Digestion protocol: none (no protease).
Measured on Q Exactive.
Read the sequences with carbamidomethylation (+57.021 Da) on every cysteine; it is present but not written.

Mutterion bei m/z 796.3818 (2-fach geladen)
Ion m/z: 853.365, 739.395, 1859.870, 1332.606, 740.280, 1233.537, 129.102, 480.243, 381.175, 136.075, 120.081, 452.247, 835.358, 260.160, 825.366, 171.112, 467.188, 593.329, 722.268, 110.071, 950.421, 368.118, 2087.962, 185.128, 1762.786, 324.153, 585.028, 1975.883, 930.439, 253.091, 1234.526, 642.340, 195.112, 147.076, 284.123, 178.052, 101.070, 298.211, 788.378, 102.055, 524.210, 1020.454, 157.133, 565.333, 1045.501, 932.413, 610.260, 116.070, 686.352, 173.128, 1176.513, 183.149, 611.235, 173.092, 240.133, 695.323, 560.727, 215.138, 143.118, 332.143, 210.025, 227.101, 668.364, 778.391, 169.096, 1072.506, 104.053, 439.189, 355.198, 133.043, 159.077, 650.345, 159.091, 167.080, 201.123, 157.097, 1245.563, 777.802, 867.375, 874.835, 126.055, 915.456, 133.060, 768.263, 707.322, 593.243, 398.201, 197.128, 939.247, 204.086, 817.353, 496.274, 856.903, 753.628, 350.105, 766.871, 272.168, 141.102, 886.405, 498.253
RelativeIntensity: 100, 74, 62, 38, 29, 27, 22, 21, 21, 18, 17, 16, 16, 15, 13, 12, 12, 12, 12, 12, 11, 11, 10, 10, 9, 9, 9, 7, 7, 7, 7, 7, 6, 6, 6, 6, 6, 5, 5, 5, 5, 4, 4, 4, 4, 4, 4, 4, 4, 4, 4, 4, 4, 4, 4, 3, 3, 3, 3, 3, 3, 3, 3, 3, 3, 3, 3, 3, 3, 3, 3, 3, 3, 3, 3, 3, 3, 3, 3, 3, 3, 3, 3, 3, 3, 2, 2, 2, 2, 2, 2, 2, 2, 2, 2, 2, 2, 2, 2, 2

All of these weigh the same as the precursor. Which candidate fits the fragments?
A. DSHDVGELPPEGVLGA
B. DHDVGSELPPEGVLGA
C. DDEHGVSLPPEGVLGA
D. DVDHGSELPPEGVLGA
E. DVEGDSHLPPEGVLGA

B, DHDVGSELPPEGVLGA. Match counts for b and y ions: 11 for A, 15 for B, 10 for C, 13 for D and 10 for E.

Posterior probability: 99%
Ion assignments: immonium E at 102.06, immonium H at 110.07, internal VG-CO at 129.10, internal LG-CO at 143.12, y2 at 147.08, internal VG at 157.10, internal LG at 171.11, internal PP at 195.11, internal PE at 227.10, b2 at 253.09, y3 at 260.16, internal PEG at 284.12, internal PPE at 324.15, b3-H2O at 350.11, b3 at 368.12, internal PPEG at 381.18, a4 at 439.19, b4 at 467.19, internal PPEGV at 480.24, internal PEGVL at 496.27, b5 at 524.21, internal PPEGVL at 593.33, b6 at 611.24, y7 at 642.34, b7-H2O at 722.27, y8 at 739.40, b7 at 740.28, a8 at 825.37, b8-H2O at 835.36, b8 at 853.37, b9-H2O at 932.41, b9 at 950.42, b11 at 1176.51, b12 at 1233.54, b13 at 1332.61